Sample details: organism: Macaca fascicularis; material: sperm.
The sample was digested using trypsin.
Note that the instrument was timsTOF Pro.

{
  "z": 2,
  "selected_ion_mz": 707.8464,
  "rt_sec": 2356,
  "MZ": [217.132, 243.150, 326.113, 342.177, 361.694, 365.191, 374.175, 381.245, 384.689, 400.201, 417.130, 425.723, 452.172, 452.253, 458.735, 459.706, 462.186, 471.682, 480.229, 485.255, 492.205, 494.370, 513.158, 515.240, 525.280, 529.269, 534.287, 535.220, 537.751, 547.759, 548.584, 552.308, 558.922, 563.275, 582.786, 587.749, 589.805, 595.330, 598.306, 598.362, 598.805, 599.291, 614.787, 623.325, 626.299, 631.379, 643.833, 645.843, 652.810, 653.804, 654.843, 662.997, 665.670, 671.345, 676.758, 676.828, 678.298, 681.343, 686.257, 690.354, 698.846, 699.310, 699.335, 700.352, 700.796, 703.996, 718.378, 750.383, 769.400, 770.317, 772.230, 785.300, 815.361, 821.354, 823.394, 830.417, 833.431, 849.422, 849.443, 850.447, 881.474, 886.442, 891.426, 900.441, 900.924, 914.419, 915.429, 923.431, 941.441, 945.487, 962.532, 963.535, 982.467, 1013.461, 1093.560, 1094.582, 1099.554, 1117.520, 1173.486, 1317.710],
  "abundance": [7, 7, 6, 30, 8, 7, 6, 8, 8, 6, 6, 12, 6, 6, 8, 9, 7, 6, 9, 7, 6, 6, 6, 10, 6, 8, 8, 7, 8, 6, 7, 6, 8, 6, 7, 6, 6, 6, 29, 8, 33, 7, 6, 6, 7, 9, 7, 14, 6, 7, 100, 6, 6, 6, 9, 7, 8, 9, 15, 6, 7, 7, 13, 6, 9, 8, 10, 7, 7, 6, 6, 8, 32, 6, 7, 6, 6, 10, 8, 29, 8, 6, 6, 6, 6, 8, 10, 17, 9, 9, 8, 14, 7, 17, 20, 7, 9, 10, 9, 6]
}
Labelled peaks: 365.191 b3, 698.846 parent-H2O(2+), 699.335 parent-NH3(2+), 750.383 b7, 823.394 y8, 849.443 b8, 945.487 b9-NH3, 962.532 b9, 1093.560 b10
Call: NLHNITGVLMTDS [medium]